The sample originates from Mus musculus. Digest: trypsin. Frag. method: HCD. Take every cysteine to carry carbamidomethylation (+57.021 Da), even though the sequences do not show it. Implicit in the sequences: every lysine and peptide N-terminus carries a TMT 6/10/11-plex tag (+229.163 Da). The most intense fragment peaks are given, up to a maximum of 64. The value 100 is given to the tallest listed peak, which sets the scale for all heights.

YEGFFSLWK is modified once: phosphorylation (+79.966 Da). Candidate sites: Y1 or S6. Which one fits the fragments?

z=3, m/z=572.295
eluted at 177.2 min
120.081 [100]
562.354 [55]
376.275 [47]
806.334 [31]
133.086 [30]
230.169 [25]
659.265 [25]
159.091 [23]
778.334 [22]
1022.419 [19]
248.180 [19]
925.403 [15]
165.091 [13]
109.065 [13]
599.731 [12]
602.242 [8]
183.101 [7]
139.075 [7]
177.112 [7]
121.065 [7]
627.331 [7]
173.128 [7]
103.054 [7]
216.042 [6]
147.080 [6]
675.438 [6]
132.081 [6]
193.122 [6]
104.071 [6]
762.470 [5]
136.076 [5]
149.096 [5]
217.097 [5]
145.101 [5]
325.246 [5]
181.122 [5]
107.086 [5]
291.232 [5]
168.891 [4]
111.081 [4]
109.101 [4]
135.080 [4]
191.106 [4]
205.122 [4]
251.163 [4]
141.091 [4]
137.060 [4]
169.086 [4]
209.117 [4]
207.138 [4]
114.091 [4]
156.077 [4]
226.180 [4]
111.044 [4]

Y1 is the site: Y[+79.9663]EGFFSLWK. Y1, not S6, is consistent with b2 at 602.242, b3 at 659.265 and b4 at 806.334.

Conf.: 99%
Fragment ions: 376.275: y1 | 562.354: y2 | 675.438: y3 | 762.470: y4 | 602.242: b2 | 659.265: b3 | 806.334: b4 | 1022.419: b6-H2O | 778.334: a4 | 120.081: imm(F) | 136.076: imm(Y) | 159.091: imm(W) | 216.042: imm(Y(ph)) | 230.169: cleaved tag